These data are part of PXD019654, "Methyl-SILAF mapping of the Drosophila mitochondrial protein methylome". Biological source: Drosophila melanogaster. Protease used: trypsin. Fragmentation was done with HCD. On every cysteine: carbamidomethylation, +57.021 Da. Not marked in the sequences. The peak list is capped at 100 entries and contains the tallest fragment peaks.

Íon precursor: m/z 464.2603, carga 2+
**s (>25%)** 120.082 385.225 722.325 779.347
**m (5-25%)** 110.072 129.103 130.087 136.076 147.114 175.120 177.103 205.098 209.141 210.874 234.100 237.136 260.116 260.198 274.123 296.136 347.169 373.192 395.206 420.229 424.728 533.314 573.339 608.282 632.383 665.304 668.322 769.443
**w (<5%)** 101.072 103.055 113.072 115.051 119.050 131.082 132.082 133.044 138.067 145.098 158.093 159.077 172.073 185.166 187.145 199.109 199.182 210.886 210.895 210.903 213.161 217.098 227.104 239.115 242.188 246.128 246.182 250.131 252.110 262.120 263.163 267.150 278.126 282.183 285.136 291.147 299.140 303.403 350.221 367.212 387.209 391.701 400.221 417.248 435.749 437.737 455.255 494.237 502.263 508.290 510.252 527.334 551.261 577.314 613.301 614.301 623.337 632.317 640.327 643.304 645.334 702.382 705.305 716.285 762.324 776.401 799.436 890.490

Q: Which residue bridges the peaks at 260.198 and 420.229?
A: The spacing of 160.031 matches cysteine (C) with carbamidomethylation, whose residue mass is 160.031.

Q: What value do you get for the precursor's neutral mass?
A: (m/z − 1.00728) × 2 = 926.506 Da.

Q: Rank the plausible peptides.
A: GTHVLCIK
Probability: 99%
Alternatives: -

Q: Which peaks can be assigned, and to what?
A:
mz,ion
110.072,Imm-H
129.103,y1-H2O
130.087,y1-NH3
131.082,a2
133.044,Imm-C(cam)
147.114,y1
159.077,b2
242.188,y2-H2O
260.198,y2
278.126,b3-H2O
296.136,b3
350.221,internal HVL
367.212,a4
373.192,internal VLC
385.225,y6 2+
387.209,internal LCI
395.206,b4
420.229,y3
435.749,y7 2+
455.255,parent-H2O 2+
508.290,b5
510.252,internal HVLC
533.314,y4
632.383,y5
640.327,a6
668.322,b6
769.443,y6

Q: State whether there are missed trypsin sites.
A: There are none.

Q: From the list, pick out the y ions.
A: y1, y2, y3, y4, y5, y6 and y7.

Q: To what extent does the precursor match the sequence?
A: With a calculated m/z of 464.2577, the error comes to +5.7 ppm.

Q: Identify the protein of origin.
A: Pyruvate carboxylase (Pcb, Q0E9E2), residues 753 to 760.